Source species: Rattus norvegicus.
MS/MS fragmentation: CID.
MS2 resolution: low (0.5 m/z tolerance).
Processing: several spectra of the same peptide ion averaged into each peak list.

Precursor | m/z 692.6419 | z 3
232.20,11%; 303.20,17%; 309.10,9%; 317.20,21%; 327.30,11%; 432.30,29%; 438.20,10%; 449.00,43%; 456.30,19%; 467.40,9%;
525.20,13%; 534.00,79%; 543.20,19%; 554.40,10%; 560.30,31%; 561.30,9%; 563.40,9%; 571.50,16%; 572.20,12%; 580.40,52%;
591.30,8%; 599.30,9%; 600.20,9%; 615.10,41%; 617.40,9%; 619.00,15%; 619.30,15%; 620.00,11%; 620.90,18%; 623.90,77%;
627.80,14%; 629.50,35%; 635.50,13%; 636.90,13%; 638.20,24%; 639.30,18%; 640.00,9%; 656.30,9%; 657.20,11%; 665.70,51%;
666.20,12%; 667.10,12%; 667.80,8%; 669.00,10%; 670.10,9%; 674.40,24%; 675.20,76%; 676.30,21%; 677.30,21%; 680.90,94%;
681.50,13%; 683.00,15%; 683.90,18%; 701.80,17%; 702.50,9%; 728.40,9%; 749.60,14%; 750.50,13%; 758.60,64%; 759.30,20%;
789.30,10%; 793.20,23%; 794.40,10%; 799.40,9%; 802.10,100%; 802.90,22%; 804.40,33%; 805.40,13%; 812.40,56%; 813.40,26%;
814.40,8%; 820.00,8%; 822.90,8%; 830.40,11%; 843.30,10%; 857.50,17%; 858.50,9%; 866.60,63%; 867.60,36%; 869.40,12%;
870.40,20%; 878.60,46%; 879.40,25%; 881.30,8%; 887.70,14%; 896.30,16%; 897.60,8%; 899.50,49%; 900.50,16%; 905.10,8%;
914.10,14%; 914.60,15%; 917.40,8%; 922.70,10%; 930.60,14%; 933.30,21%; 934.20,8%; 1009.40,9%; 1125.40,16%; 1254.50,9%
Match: ESQESLRSPEEEDQEAGR
P(correct): 0.99
Formula: C81H130N26O38; Monoisotopic mass: 2074.9039 Da; Matched intensity: 45%; Protein match: Nestin (Nes, P21263); Protein's organism: Rattus norvegicus; Residues whose order the peaks leave open: E1-S2, P9-E10, G17-R18
Peak labels:
mz,ion
232.20,y2
303.20,y3
317.20,a3
432.30,y4
467.40,y8^2
543.20,b5-18 or y5-17
560.30,y5
580.40,y10^2
623.90,y11^2
636.90,b11^2
656.30,b6-18
674.40,b6
675.20,y6
676.30,y6 iso1
701.80,y12^2 or b12^2
758.60,y13^2
802.10,y14^2
804.40,y7
805.40,y7 iso1
812.40,b7-18
822.90,b14^2
830.40,b7
866.60,y15^2
878.60,b15-18^2
887.70,b15^2
899.50,b8-18
900.50,b8-18 iso1
914.10,b16-18^2
917.40,b8
930.60,y16^2
933.30,y8
934.20,y8 iso1